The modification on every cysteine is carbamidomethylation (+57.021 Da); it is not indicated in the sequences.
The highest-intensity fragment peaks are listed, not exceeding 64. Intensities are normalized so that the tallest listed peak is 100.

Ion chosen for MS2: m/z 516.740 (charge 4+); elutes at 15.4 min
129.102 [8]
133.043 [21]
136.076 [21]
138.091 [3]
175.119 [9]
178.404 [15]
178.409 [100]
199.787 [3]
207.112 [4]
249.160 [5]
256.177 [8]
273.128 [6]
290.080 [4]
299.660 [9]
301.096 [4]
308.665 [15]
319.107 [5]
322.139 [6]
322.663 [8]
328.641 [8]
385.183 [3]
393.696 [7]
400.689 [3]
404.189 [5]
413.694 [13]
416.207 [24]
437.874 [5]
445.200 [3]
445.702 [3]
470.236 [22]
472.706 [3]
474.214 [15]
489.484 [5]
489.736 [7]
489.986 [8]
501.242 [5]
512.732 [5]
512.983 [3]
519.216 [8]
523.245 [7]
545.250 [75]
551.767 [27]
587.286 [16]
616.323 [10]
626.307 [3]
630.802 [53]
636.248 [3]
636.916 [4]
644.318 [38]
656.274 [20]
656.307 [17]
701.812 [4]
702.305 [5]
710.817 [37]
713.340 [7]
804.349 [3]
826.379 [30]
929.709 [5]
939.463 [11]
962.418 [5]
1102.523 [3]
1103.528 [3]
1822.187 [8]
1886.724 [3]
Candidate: RVCEVCSAYLGLHDNDR
Est. probability: 99%
Elemental formula: C84H134N28O29S2; Explained intensity: 66%
Annotation: 545.250: b4; 630.802: y11^2+; 644.318: b5; 710.817: y12^2+; 826.379: y7; 551.767: y9^2+; 416.207: b3; 470.236: y8^2+; 136.076: imm. Y; 133.043: imm. C(cam); 656.274: y5; 587.286: y10^2+; 474.214: y12^3+; 413.694: y7^2+; 939.463: y8; 616.323: a5; 175.119: y1; 322.663: b5^2+; 328.641: y5^2+; 256.177: b2; 519.216: y4; 273.128: b4^2+; 322.139: int(SAY); 319.107: int(CSA); 404.189: y3; 702.305: y12-NH3^2+; 962.418: b8; 301.096: int(CSA-H2O); 290.080: int(CE); 701.812: y12-H2O^2+; 626.307: b5-H2O; 1103.528: y9 iso1; 1102.523: y9; 472.706: b8-H2O^2+; 385.183: y6^2+; 804.349: b6

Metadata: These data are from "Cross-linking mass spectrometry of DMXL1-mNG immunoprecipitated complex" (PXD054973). The sample comes from Homo sapiens. Recorded for this sample: strain: U2OS; material: cells; genotype: DMXL1-mNeonGreen tagged; extract: anti-mNeonGreen immunoprecipitate, DSSO cross-linked peptides. Peptides were generated by digestion with trypsin. Instrument = Orbitrap Fusion Lumos; fragmentation = HCD.